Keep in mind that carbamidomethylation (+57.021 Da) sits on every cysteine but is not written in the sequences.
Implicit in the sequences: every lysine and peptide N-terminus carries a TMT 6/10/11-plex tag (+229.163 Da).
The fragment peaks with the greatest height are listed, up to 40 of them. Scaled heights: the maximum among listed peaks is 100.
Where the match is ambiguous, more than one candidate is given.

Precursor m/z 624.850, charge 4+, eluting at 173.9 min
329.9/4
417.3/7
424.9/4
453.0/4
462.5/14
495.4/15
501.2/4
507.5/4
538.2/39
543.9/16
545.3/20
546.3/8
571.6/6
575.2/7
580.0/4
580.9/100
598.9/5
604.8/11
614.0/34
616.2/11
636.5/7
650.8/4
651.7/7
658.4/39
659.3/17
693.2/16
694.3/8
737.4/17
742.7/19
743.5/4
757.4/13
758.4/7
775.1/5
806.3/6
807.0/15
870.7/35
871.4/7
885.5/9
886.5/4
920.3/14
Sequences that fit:
1. DHVEPDHVLIVQQVLQELR (0.98)
Calculated mass: 2495.3699 Da | Bond coverage: 9 of 18 | Protein: Rho guanine nucleotide exchange factor 18 (ARHGEF18, Q6ZSZ5) | Location: 193-211 | Species: Homo sapiens | Residues the ladder does not order: D1-L9, L18-R19
Assigned peaks: 580.9 is b13+++, 538.2 is b12+++, 658.4 is y5, 870.7 is b13++, 545.3 is y4, 742.7 is b11++, 659.3 is y5 isotope, 737.4 is b17+++, 693.2 is b10++, 495.4 is b11+++, 920.3 is b14++, 462.5 is b10+++, 757.4 is y6, 604.8 is y10-NH3++ or y10-H2O++, 885.5 is y7, 546.3 is y4 isotope, 636.5 is b9++, 758.4 is y6 isotope, 417.3 is y3, 806.3 is b12++, 886.5 is y7 isotope, 329.9 is y5++

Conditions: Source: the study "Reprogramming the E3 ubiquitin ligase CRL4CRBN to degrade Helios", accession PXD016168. Sample species: Homo sapiens. Experimental condition: run type: fraction series; strain: Jurkat; material: cells; health: T-cell acute lymphoblastic leukemia cell line; time: 4 hours; tmt channels: vehicle (DMSO) x3, ALV1 1 µM, ALV2 1 µM; fraction: 1. The peptides result from digestion with trypsin. Spectra were recorded on Orbitrap Fusion Lumos using CID fragmentation. The fragment scans are low resolution (about ±0.5 m/z).